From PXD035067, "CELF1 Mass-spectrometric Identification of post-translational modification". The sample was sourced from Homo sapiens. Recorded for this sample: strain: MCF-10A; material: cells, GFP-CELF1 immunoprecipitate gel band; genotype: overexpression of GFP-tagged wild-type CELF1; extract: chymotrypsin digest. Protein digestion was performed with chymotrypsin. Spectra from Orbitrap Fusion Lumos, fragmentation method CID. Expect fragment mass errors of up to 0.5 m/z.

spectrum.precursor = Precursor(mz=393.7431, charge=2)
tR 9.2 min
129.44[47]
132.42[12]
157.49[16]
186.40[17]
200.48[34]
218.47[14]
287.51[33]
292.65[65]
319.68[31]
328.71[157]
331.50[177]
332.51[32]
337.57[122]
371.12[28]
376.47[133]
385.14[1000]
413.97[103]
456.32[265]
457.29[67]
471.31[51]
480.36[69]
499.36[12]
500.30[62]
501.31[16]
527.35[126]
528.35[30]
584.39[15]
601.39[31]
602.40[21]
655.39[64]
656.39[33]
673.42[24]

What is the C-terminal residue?
L/I, that is, leucine or isoleucine.

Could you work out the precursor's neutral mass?
Result 785.472 Da; calc: (m/z − 1.00728) × 2.

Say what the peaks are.
m/z 385.14: prec-H2O++
m/z 456.32: b4
m/z 527.35: b5
m/z 457.29: b4 iso1
m/z 655.39: b6
m/z 656.39: b6 iso1
m/z 528.35: b5 iso1
m/z 584.39: y5-H2O

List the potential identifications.
ALRDAKL 95%

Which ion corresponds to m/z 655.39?
Ion: b6. m/z: 655.39. Corresponds to the first 6 residues (ALRDAK), charge 1+.

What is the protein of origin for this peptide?
Heat shock-related 70 kDa protein 2 (HSPA2, P54652), residues 323 to 329; it is shared, with other genes numbering 4.

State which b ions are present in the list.
b4, b5 and b6.

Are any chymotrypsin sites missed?
The sequence shows 1: after L2.